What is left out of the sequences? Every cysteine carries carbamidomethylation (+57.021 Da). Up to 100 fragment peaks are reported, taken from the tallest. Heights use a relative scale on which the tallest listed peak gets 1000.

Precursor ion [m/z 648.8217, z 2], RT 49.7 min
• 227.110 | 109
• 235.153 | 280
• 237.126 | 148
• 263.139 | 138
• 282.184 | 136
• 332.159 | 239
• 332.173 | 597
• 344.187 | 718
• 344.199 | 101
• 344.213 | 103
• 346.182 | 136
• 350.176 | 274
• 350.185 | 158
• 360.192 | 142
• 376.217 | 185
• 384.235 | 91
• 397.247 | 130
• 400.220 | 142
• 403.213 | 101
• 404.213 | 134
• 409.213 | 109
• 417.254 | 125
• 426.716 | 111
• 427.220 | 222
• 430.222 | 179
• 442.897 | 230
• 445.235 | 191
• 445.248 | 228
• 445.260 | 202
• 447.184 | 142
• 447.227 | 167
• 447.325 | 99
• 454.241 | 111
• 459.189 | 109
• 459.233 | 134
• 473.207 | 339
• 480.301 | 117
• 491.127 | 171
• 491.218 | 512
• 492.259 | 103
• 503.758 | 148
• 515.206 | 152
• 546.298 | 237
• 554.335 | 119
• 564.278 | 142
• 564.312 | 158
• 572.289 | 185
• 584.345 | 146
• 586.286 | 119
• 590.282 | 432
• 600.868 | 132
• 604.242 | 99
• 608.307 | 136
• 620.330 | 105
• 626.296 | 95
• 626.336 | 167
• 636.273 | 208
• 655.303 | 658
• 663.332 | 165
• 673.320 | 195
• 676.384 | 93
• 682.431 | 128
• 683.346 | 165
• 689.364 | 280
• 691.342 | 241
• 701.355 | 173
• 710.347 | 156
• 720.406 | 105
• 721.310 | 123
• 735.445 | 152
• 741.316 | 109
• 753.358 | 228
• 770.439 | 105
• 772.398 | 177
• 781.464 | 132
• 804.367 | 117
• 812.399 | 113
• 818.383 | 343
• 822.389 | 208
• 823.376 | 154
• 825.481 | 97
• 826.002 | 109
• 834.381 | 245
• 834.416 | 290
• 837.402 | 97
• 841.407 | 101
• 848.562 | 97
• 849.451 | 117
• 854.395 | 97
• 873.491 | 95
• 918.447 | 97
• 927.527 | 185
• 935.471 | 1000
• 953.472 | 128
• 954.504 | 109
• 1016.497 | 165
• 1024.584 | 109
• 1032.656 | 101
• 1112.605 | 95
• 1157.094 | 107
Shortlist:
- YVSLPEYTPLD, probability 0.99
Mods: none; Molecular formula: C61H89N11O20; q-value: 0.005; Precursor neutral mass: 1295.629 Da; Stretches of unproven order: Y1-V2, L4-E6, P9-D11
Peak labels:
344.19,y3
445.24,y4
608.31,y5
263.14,b2
350.18,b3
689.36,b6
953.47,b8
427.22,y4-H2O
590.28,y5-H2O
1016.50,y9-H2O
332.16,b3-H2O
445.25,b4-H2O
834.42,b7-H2O
935.47,b8-H2O

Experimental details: Taxonomy: Arabidopsis thaliana. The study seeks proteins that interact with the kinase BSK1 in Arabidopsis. Cleaved with trypsin. The peptide ions were fragmented by CID; the mass spectrometer was timsTOF Pro.